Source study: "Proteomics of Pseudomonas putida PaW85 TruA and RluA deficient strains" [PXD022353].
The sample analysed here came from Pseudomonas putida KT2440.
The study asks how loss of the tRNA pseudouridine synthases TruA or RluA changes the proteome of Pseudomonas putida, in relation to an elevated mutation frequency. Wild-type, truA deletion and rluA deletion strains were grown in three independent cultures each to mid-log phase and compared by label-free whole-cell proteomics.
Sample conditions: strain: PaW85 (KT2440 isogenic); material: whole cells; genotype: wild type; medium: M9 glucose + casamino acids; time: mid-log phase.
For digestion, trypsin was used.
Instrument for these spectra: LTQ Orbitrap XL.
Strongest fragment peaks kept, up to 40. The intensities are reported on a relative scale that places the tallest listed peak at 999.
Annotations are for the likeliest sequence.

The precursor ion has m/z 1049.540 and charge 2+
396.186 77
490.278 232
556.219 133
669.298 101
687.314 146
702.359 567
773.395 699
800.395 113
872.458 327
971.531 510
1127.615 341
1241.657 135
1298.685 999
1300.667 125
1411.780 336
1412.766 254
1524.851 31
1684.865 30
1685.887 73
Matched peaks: y4 490.278, y6 +PD 702.359, y7 +A 773.395, y8 +V 872.458, y9 +V 971.531, y11 +GV 1127.615, y12 +N 1241.657, y13 +G 1298.685, y14 +I 1411.780, y15 +L 1524.851, y16 +C[Carbamidomethyl] 1684.865, b6 687.314, b7 +I 800.395, b4-H2O 396.186, b5-H2O 556.219, b6-H2O 669.298
Candidates, best first:
- EGVQC[Carbamidomethyl]LIGNGVVVAPDALMR - secure
Modifications: carbamidomethylation on C5
Theoretical neutral mass: 2097.0711 Da
Share of listed intensity explained: 91%
Backbone bonds with an ion: 11 of 19
Source protein: Adenylosuccinate synthetase (purA, Q88DD8)
Protein positions: 63-82
Species: Pseudomonas putida
Order taken from the database: E1-Q4, G10-V11, P15-D16, A17-R20